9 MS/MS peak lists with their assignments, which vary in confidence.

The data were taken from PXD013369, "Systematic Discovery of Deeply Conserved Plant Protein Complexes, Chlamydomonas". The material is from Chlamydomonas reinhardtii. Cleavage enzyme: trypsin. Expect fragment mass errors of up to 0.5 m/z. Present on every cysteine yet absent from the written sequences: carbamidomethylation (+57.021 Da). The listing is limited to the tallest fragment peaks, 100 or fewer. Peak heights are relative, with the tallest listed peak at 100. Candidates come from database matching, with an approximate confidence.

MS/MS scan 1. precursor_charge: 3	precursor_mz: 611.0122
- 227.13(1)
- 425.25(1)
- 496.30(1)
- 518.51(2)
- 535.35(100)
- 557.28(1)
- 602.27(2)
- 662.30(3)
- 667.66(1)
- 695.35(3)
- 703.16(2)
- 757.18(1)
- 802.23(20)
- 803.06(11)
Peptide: LIPEAAAKPISELAYSR isolated at M+2 - 85%
Peak assignments: y15^2 = 802.23 | y15^3 = 535.35

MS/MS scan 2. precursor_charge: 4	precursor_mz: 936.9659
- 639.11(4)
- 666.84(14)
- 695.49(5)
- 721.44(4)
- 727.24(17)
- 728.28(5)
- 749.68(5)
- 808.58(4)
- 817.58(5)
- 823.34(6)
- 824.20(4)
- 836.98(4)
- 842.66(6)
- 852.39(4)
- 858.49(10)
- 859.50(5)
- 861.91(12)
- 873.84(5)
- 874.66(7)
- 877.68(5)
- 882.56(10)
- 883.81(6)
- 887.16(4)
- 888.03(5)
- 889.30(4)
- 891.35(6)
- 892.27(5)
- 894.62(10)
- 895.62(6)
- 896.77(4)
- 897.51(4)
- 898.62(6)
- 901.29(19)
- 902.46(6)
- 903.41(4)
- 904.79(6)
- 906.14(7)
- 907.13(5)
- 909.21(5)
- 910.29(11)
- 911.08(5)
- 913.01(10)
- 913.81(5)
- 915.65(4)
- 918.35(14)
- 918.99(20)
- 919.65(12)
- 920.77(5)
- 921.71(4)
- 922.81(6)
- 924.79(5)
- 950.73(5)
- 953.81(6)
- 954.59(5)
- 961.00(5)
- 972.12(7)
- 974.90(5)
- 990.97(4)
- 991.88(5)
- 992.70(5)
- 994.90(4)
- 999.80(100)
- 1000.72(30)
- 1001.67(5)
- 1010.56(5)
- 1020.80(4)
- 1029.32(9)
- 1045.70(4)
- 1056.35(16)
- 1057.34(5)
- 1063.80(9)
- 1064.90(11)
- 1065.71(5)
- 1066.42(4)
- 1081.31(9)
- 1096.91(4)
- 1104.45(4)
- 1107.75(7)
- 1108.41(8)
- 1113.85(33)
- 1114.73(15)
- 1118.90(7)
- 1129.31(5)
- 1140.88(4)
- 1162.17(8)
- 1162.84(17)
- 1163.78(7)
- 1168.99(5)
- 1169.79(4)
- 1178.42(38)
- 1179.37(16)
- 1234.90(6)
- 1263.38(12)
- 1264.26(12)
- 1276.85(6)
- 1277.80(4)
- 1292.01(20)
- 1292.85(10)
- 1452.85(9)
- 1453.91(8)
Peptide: IFYPSLSLAAVGGLEDLPGAGAEEAHDSVSSQALTDR isolated at M+1 - 80%; else IFYPSLSLAAVGGLEDLPGAGAEEAHDSVSSQ[Deamidated]ALTDR - 15%
Peak assignments under the best match: y16^2 = 858.49 | y20^2 = 999.80 | y20^3 = 666.84 | y21^2 = 1056.35 | y22^2 = 1113.85 | y25^2 = 1263.38 | y26^2 = 1292.01 | y27^3 = 894.62 | y28^3 = 918.35 | y35^3 = 1162.17 | b6 = 721.44 | b11 = 1162.84 | b10 or y10 = 1063.80 | y11 or y23^2 = 1178.42 | b11 iso1 = 1163.78

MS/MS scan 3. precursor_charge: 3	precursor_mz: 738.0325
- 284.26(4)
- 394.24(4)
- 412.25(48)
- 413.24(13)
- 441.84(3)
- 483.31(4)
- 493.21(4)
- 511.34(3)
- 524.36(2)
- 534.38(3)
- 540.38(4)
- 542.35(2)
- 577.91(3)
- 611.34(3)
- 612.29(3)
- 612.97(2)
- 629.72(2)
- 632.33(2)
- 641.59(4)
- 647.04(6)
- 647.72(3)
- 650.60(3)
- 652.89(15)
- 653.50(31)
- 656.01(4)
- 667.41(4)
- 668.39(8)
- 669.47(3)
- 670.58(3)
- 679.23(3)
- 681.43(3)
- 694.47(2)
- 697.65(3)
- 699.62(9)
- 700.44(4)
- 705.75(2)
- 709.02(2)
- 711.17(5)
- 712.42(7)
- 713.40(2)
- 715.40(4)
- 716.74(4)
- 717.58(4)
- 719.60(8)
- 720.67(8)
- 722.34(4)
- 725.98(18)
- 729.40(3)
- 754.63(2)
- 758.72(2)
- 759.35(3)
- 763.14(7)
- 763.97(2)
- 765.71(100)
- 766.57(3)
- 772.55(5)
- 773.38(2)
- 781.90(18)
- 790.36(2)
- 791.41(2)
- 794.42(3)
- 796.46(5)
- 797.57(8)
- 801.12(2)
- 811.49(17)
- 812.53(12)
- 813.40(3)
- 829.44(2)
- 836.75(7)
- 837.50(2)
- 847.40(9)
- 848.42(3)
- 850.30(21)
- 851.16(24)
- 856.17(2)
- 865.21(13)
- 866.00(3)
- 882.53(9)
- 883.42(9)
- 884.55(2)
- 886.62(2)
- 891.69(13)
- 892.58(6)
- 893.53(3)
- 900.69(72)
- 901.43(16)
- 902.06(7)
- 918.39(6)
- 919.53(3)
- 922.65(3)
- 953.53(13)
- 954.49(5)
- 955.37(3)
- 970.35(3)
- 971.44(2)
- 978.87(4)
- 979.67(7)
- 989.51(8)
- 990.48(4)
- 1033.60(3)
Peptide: QQQQQAVAAGGSSSSGAGAGAPPAK isolated at M+1 - 99%
Peak assignments: y4 = 412.25 | y5 = 483.31 | y6 = 540.38 | y7 = 611.34 | y8 = 668.39 | y10 = 796.46 | y21^2 = 850.30 | b6 = 712.42 | b7 = 811.49 | b8 = 882.53 | b9 = 953.53 | b20^2 = 865.21 | b21^2 = 900.69 | b7-NH3 = 794.42 | b15-H2O^2 = 699.62 | b21-H2O^2 = 891.69 | y4 iso1 = 413.24 | y8 iso1 = 669.47 | b6 iso1 = 713.40 | b9 iso1 = 954.49

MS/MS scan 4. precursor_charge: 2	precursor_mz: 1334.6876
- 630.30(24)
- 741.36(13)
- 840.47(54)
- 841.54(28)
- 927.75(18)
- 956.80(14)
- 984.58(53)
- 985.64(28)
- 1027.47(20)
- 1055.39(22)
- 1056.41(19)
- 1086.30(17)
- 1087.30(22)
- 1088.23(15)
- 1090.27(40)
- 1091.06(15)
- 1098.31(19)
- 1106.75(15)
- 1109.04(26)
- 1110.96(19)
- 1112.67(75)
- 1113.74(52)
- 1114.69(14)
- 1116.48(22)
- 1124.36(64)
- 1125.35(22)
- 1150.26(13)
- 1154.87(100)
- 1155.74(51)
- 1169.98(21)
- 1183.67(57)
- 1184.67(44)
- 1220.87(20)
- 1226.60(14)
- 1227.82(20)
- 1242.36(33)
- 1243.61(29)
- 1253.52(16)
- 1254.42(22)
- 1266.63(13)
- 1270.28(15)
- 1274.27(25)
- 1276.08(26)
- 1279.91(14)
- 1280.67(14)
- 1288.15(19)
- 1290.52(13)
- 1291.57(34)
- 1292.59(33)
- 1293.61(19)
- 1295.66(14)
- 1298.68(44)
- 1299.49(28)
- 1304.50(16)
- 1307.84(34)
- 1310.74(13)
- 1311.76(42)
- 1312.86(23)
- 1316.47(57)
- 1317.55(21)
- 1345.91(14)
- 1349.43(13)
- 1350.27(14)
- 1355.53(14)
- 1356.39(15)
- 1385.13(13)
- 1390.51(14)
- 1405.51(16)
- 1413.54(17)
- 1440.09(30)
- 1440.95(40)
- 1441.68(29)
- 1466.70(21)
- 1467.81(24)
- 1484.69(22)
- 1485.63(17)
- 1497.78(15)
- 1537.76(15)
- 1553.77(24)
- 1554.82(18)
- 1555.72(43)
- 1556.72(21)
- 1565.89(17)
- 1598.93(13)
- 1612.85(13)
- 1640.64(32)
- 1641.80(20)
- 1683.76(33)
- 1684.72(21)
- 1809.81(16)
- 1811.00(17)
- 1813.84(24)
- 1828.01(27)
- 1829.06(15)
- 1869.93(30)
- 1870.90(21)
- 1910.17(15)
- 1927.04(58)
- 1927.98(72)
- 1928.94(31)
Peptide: GAALLSEVGGGDSGGGAGAAGAGSPISLALAR isolated at M+1 - 90%
Peak assignments: y6 = 630.30 | y8 = 840.47 | y10 = 984.58 | y12 = 1112.67 | y13 = 1183.67 | y15 = 1311.76 | y19 = 1553.77 | y23 = 1869.93 | y24 = 1927.04 | y30^2 = 1270.28 | b8 = 741.36 | b12 = 1027.47 | b19 = 1484.69 | b20 = 1555.72 | b21 = 1612.85 | b22 = 1683.76 | b19-H2O = 1466.70 | b20-H2O = 1537.76 | b24-H2O = 1809.81 | y8 iso1 = 841.54 | y10 iso1 = 985.64 | y12 iso1 = 1113.74 | y13 iso1 = 1184.67 | y15 iso1 = 1312.86 | b19-H2O iso1 = 1467.81 | b19 iso1 = 1485.63 | y19 iso1 = 1554.82 | b20 iso1 = 1556.72 | b22 iso1 = 1684.72 | b24-H2O iso1 = 1811.00 | y23 iso1 = 1870.90 | y24 iso1 = 1927.98

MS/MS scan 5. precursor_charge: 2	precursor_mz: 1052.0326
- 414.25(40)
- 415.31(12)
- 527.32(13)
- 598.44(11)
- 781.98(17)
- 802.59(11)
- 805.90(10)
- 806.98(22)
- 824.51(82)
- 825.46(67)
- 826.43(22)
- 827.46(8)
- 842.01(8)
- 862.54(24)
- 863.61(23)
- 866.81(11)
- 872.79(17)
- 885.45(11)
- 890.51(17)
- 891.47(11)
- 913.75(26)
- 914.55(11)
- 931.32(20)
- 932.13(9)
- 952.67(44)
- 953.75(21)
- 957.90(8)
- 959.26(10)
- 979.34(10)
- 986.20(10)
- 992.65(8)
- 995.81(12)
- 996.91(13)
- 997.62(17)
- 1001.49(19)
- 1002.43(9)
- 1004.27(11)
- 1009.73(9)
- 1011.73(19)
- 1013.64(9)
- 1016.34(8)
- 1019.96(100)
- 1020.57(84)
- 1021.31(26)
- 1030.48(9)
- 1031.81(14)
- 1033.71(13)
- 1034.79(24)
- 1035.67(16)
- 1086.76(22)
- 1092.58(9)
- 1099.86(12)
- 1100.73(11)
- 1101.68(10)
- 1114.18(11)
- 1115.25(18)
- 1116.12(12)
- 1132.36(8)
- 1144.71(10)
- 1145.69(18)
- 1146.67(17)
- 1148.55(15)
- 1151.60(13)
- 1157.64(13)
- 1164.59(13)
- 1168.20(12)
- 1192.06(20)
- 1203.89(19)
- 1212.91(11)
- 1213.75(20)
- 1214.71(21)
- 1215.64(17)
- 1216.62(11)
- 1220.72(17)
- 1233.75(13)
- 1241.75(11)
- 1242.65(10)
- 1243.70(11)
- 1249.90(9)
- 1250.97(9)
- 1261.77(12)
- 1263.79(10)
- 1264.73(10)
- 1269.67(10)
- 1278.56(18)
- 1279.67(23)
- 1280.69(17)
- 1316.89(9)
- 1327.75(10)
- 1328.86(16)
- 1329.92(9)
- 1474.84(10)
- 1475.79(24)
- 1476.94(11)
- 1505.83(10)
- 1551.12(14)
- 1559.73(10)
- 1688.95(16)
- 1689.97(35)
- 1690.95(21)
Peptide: LQEEKFDM[Oxidation]LQ[Deamidated]PEAIPAAR - 40%; else LQEEKFDM[Oxidation]LQPEAIPAAR isolated at M+1 - 40%
Peak assignments under the best match: y4 = 414.25 | y5 = 527.32 | y6 = 598.44 | y8 = 824.51 | y11 = 1213.75 | y12 = 1328.86 | y13 = 1475.79 | y14^2 = 802.59 | b7 = 890.51 | b10 = 1279.67 | b12 = 1505.83 | b14 = 1689.97 | b8-NH3 = 1020.57 | b13-NH3 = 1559.73 | a7 = 862.54 | y4 iso1 = 415.31 | b7 iso1 = 891.47 | b10 iso1 = 1280.69 | y12 iso1 = 1329.92 | y13 iso1 = 1476.94 | b14 iso1 = 1690.95

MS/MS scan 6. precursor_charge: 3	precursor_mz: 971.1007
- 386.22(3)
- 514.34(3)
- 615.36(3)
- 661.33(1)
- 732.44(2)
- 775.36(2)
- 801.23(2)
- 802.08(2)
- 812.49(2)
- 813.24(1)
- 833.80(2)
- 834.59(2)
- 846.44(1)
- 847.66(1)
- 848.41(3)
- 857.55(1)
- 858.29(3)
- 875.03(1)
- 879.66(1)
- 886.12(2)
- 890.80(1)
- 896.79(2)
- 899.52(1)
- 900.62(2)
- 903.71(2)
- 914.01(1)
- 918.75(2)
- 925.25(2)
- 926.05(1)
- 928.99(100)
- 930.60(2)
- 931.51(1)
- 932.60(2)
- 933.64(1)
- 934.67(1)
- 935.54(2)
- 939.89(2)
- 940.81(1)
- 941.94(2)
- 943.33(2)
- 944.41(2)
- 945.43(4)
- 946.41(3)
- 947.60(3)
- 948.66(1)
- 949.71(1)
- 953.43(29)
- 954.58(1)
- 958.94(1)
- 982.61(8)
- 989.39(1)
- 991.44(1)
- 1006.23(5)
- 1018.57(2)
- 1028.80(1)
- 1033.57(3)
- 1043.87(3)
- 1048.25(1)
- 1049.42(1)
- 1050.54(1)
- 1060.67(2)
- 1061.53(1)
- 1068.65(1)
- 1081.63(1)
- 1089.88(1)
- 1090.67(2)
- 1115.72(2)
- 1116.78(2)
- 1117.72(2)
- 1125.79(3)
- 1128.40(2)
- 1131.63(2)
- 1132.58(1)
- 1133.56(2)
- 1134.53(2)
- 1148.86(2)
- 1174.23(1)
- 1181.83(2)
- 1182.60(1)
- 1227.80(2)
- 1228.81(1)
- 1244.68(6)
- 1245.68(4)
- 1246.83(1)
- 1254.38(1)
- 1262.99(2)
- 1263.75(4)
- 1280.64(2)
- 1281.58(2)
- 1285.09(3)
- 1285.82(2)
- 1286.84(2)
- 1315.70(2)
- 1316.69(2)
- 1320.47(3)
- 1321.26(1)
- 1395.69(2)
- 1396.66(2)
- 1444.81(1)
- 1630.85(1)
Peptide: VDADFLANVDALAEDAFDDQCTGANPR isolated at M+1 - 99%
Peak assignments: y3 = 386.22 | y5 = 514.34 | y6 = 615.36 | y9 = 1018.57 | y10 = 1133.56 | y21^2 = 1125.79 | b9 = 945.43 | b12 = 1244.68 | b12 iso1 = 1245.68

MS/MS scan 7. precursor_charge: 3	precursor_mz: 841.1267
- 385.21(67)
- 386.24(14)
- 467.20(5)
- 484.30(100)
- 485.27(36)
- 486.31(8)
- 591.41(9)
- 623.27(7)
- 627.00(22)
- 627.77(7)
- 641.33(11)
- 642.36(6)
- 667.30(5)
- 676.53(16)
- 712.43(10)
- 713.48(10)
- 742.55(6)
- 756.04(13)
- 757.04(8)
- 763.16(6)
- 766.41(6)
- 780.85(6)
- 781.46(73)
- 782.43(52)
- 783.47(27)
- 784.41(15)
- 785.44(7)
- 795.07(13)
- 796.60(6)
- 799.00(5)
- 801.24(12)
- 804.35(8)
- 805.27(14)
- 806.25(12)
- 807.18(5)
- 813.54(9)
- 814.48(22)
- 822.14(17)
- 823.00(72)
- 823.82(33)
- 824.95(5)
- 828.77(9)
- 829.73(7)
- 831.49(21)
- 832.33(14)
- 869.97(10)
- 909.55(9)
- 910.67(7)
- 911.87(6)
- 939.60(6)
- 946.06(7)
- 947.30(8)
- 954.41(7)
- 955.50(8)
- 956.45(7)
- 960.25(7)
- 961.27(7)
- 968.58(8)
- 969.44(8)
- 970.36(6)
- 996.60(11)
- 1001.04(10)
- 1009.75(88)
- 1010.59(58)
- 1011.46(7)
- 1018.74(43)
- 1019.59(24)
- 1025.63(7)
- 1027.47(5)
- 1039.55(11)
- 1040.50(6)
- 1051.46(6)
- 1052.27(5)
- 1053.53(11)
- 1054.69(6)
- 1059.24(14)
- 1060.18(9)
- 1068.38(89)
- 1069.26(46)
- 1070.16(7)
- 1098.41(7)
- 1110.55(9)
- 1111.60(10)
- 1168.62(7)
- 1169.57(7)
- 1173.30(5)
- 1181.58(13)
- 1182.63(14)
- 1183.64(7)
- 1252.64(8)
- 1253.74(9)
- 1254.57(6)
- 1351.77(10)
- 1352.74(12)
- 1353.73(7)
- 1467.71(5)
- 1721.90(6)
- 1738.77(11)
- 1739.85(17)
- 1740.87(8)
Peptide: LTAAAGGVAAGGAAAAAVDGSQPTVVPLR isolated at M+2 - 99%
Peak assignments: y3 = 385.21 | y4 = 484.30 | y7 = 781.46 | y8 = 909.55 | y9 = 996.60 | y10 = 1053.53 | y11 = 1168.62 | b8 = 641.33 | b9 = 712.43 | b13 = 968.58 | b14 = 1039.55 | b15 = 1110.55 | b16 = 1181.58 | b16^2 = 591.41 | b17 = 1252.64 | b17^2 = 627.00 | b18 = 1351.77 | b18^2 = 676.53 | b22 = 1738.77 | b22^2 = 869.97 | b24^2 = 969.44 | b25^2 = 1018.74 | b26^2 = 1068.38 | b28^2 = 1173.30 | y18-H2O^2 = 831.49 | b8-H2O = 623.27 | b25-H2O^2 = 1009.75 | b26-H2O^2 = 1059.24 | y3 iso1 = 386.24 | b8 iso1 = 642.36 | y8 iso1 = 910.67 | b14 iso1 = 1040.50 | y10 iso1 = 1054.69

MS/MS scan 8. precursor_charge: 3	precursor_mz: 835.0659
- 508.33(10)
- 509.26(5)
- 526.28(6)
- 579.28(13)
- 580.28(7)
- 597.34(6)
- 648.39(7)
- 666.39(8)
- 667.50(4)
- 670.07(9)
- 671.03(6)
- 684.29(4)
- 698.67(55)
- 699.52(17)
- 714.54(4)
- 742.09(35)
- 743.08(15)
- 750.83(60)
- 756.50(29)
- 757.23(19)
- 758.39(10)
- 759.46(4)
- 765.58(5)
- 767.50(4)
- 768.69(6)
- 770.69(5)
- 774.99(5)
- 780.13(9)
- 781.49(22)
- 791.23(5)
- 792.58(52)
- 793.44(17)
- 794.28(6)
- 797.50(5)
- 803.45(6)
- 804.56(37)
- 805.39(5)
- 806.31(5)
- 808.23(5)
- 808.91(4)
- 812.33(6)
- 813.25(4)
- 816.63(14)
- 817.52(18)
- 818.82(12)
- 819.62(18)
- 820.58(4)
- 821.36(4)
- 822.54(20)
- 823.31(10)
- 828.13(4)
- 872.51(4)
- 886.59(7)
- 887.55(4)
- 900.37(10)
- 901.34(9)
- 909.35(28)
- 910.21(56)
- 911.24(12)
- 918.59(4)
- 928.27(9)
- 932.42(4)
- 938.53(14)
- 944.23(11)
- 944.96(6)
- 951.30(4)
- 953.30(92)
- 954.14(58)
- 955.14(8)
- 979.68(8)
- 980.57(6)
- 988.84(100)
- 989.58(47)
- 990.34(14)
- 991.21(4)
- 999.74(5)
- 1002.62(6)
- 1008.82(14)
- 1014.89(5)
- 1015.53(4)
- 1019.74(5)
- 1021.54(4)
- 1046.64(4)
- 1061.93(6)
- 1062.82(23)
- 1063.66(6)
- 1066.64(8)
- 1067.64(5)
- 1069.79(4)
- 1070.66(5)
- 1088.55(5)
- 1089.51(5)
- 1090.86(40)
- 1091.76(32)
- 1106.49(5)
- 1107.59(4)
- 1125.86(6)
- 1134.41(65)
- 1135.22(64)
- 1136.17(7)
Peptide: SFSGFASYATSGPELLHDSLAMGR isolated at M+2 - 99%
Peak assignments: y12^2 = 670.07 | y13^2 = 698.67 | y14^2 = 742.09 | y15^2 = 792.58 | y17^2 = 909.35 | y18^2 = 953.30 | y19^2 = 988.84 | y21^2 = 1090.86 | y22^2 = 1134.41 | y22^3 = 756.50 | b5 = 526.28 | b6 = 597.34 | b7 = 684.29 | b11 = 1106.49 | b6-H2O = 579.28 | b9-H2O or y17-H2O^2 = 900.37

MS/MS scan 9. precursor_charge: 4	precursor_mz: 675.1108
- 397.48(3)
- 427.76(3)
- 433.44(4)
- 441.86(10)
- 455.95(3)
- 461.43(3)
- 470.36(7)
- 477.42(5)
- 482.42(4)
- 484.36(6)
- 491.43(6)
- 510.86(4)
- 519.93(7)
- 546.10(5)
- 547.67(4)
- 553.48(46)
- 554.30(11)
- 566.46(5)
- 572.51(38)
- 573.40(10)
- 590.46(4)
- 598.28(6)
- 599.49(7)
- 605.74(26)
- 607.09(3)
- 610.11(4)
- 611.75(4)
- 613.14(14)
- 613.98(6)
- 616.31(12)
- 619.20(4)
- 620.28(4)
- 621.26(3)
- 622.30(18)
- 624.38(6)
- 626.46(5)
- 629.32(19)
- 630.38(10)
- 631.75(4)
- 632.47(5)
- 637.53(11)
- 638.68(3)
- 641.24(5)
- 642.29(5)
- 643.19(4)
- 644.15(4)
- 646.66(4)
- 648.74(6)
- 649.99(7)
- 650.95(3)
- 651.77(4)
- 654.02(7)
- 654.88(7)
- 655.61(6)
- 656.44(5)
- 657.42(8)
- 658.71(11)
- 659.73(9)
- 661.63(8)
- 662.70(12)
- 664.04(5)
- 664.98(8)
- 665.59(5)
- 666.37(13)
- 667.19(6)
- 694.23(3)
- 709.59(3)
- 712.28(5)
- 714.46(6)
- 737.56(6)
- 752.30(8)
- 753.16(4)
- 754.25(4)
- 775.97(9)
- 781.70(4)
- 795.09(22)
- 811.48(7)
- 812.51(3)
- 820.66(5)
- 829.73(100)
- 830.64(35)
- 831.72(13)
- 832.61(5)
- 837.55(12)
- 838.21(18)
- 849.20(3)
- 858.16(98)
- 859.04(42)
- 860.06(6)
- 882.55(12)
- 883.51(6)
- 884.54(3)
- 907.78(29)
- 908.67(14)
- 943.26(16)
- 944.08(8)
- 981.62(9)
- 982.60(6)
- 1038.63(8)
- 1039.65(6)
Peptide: GKQGAGAAAVAVGPSSSKPAAGGQTEAGGKK isolated at M+2 - 98%
Peak assignments: y18^2 = 829.73 | y18^3 = 553.48 | y19^2 = 858.16 | y19^3 = 572.51 | y20^2 = 907.78 | y21^2 = 943.26 | y21^3 = 629.32 | y26^3 = 752.30 | y27^3 = 775.97 | y28^3 = 795.09 | b8 = 641.24 | b9 = 712.28 | b11^2 = 441.86 | b12 = 981.62 | b13 = 1038.63 | b11 or b21^2 = 882.55 | b12 iso1 = 982.60 | b13 iso1 = 1039.65